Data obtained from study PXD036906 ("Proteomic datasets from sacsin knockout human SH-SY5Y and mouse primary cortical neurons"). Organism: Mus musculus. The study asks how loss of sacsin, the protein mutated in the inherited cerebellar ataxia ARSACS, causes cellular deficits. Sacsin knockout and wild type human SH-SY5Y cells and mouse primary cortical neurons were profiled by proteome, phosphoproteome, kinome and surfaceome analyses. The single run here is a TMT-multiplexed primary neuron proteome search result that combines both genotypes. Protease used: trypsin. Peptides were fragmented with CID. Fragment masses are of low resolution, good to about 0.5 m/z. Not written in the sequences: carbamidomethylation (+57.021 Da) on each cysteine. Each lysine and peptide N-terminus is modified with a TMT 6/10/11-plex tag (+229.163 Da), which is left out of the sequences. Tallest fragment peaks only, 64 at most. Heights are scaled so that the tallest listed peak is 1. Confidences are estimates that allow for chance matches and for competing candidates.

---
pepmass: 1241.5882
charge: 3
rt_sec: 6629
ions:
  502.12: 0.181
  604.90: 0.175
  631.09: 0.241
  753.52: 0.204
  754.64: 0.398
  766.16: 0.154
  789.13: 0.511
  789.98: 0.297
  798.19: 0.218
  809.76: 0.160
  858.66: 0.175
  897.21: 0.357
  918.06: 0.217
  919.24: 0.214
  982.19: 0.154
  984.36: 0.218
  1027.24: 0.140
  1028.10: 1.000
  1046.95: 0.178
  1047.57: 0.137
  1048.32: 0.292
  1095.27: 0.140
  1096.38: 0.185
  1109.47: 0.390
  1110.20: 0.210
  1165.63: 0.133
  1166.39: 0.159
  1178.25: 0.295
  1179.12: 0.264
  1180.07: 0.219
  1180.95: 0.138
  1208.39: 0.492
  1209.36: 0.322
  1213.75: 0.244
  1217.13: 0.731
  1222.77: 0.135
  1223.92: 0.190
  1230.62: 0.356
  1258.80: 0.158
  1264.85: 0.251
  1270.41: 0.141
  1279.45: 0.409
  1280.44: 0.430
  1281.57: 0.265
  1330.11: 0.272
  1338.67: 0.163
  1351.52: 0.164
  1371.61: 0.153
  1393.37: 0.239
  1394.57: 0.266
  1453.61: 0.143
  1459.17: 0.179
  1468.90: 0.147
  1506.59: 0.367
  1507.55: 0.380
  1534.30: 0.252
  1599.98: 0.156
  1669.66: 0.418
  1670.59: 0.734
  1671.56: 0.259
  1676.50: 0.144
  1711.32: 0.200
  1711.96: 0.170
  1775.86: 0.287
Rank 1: EFIFSELLANLYSCGDQNTLMEESAEQAQR 0.99
Molecular formula: C157[13C]4H249N40[15N]O56S2
Theoretical neutral mass: 3721.7443 Da
Explained intensity: 31%
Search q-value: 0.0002
Protein's organism: Mus musculus
Precursor neutral mass: 3721.743 Da
Assignments: y4 at 502.12 | y5 at 631.09 | b4 at 766.16 | y7 at 789.13 | y7+i at 789.98 | y8 at 918.06 | b6 at 982.19 | y18²⁺ at 1027.24 | b7 at 1095.27 | b18²⁺ at 1166.39 | y10 at 1178.25 | y10+i at 1179.12 | b8 at 1208.39 | b8+i at 1209.36 | y21²⁺ at 1222.77 | b9 at 1279.45 | b21²⁺ at 1338.67 | b11 or y13 at 1506.59 | y28-H2O²⁺ at 1599.98 | b12 at 1669.66